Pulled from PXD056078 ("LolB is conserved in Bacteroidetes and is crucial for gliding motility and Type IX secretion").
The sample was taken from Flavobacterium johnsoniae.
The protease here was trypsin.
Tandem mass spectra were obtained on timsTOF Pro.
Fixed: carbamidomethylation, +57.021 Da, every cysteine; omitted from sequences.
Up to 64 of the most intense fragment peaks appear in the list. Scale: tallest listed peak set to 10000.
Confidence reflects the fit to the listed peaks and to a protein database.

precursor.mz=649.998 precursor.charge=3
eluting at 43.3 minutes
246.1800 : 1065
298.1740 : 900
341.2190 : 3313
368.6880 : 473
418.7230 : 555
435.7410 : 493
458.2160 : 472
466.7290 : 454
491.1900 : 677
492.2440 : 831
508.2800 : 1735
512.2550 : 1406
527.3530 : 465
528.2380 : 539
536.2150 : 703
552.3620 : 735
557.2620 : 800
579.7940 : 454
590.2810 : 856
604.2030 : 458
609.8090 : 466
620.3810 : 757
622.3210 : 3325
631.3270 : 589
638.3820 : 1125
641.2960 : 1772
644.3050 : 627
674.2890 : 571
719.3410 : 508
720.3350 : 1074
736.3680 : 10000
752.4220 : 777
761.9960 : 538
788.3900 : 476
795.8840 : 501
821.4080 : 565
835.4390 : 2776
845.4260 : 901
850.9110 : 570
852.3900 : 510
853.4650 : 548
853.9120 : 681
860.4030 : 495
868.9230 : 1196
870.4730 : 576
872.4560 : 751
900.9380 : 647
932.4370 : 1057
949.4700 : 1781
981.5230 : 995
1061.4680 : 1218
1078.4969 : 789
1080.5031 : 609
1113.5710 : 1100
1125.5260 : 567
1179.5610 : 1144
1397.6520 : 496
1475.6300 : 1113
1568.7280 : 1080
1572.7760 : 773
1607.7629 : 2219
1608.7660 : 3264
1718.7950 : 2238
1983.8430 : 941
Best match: VLQPLSMTENVNNFDVK (high, 99%)
Modifications: none; Elemental formula: C85H138N22O28S; Bonds covered: 11 of 16; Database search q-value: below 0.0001; Protein: Small ribosomal subunit protein uS9 (rpsI, A0A1M6R974); Protein's organism: Flavobacterium johnsoniae; Observed mass: 1946.972 Da; Stretches of unproven order: V1-Q3, P4-L5, F14-D15, V16-K17
Marked peaks:
246.1800 : 1065 y(2)
298.1740 : 900 internal-PLS
341.2190 : 3313 b(3)
368.6880 : 473 y(6)^2
418.7230 : 555 ?
435.7410 : 493 ?
458.2160 : 472 ?
466.7290 : 454 y(8)-NH3^2
491.1900 : 677 internal-NNFD
492.2440 : 831 ?
508.2800 : 1735 y(4)
512.2550 : 1406 ?
527.3530 : 465 ?
528.2380 : 539 ?
536.2150 : 703 ?
552.3620 : 735 ?
557.2620 : 800 ?
579.7940 : 454 ?
590.2810 : 856 y(10)^2
604.2030 : 458 ?
609.8090 : 466 ?
620.3810 : 757 b(6)-H2O
622.3210 : 3325 y(5)
631.3270 : 589 ?
638.3820 : 1125 b(6)
641.2960 : 1772 ?
644.3050 : 627 ?
674.2890 : 571 ?
719.3410 : 508 y(6)-NH3
720.3350 : 1074 ?
736.3680 : 10000 y(6)
752.4220 : 777 ?
761.9960 : 538 ?
788.3900 : 476 ?
795.8840 : 501 y(14)-NH3^2
821.4080 : 565 ?
835.4390 : 2776 y(7)
845.4260 : 901 ?
850.9110 : 570 ?
852.3900 : 510 ?
853.4650 : 548 b(8)-NH3
853.9120 : 681 ?
860.4030 : 495 ?
868.9230 : 1196 ?
870.4730 : 576 b(8)
872.4560 : 751 ?
900.9380 : 647 ?
932.4370 : 1057 y(8)-NH3
949.4700 : 1781 y(8)
981.5230 : 995 b(9)-H2O
1061.4680 : 1218 ?
1078.4969 : 789 y(9)
1080.5031 : 609 ?
1113.5710 : 1100 b(10)
1125.5260 : 567 ?
1179.5610 : 1144 y(10)
1397.6520 : 496 y(12)
1475.6300 : 1113 ?
1568.7280 : 1080 ?
1572.7760 : 773 ?
1607.7629 : 2219 y(14)
1608.7660 : 3264 y(14) M+1
1718.7950 : 2238 y(15)-NH3
1983.8430 : 941 ?